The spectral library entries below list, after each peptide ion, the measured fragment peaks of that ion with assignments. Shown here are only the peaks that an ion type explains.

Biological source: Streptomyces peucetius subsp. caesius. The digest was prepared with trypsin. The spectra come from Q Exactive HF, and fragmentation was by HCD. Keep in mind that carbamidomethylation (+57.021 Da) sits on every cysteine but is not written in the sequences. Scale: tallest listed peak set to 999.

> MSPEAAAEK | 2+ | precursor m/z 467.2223
70.066;988 "imm P" | 84.081;154 "imm K-17" | 104.053;435 "imm M" | 129.102;222 "y1-18" | 130.086;123 "y1-17" | 147.113;135 "y1" | 191.085;460 "a2" | 199.108;194 "internal PE-28" |
201.087;70 "internal EA" | 219.080;203 "b2" | 227.101;200 "internal PE" | 298.140;129 "internal PEA" | 347.192;66 "y3" | 358.185;999 "y7^2" | 369.177;67 "internal PEAA" | 418.227;110 "y4" |
489.268;377 "y5" | 569.260;78 "internal PEAAAE" | 618.308;211 "y6" | 715.366;360 "y7"
Confidence: 0.99

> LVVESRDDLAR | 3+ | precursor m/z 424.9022
112.087;98 "imm R-17" | 158.093;131 "y1-17" | 175.119;570 "y1" | 185.165;867 "a2" | 201.124;145 "internal VE-28" | 213.159;184 "b2" | 229.120;96 "internal VE" | 246.157;101 "y2" |
359.240;310 "y3" | 416.717;488 "y7^2" | 474.271;115 "y4" | 481.239;268 "y8^2" | 530.773;999 "y9^2" | 580.307;358 "y10^2" | 589.295;67 "y5" | 815.401;172 "y7-17" |
944.440;118 "y8-17"
Confidence: 0.99

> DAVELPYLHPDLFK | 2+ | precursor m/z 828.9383
120.081;115 "imm F" | 129.102;107 "y1-18" | 136.076;114 "imm Y" | 147.113;97 "y1" | 159.077;205 "a2" | 187.072;665 "b2" | 229.118;388 "internal VE" | 258.146;142 "a3" |
286.140;739 "b3" | 294.182;120 "y2" | 326.169;113 "internal PDL" | 387.188;96 "a4" | 415.183;528 "b4" | 511.266;175 "internal PYLH" | 565.305;172 "y9^2" | 619.345;637 "y5" |
738.391;95 "y6-18" | 756.403;188 "y6" | 1129.605;999 "y9" | 1371.724;90 "y11"
Confidence: 0.99

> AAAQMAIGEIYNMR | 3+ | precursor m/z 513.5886
115.087;191 "a2" | 136.076;550 "imm Y" | 143.082;222 "b2" | 143.118;267 "internal IG-28" | 158.093;114 "y1-17" | 159.077;84 "internal GE-28" | 171.113;176 "internal IG" | 175.119;338 "y1" |
187.071;141 "internal GE" | 200.104;166 "internal AQ" | 214.118;94 "b3" | 271.140;100 "internal AAQ" | 306.159;115 "y2" | 331.143;112 "internal AQM" | 342.173;109 "b4" | 402.184;90 "internal AAQM" |
403.178;118 "y3-17" | 420.202;381 "y3" | 456.193;111 "b5-17" | 473.218;138 "b5" | 583.266;999 "y4" | 696.348;449 "y5" | 825.397;120 "y6" | 882.416;454 "y7"
Confidence: 0.99

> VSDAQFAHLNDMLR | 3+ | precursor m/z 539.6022
120.081;304 "imm F" | 159.076;204 "internal DA-28" | 159.113;562 "a2" | 175.119;763 "y1" | 187.071;215 "internal DA" | 187.108;367 "b2" | 200.104;344 "internal AQ" | 203.067;344 "internal SD" |
209.104;195 "internal AH" | 274.104;245 "internal SDA" | 315.131;275 "internal DAQ" | 419.245;579 "y3" | 449.732;495 "y7^2" | 558.784;176 "y9^2" | 614.303;175 "y10-17^2" | 648.316;634 "y5" |
658.329;201 "y11^2" | 715.841;155 "y12^2" | 716.348;167 "y12^2 iso1" | 759.361;252 "y13^2" | 759.862;266 "y13^2 iso1" | 761.397;999 "y6" | 898.457;887 "y7" | 1116.565;689 "y9"
Confidence: 0.99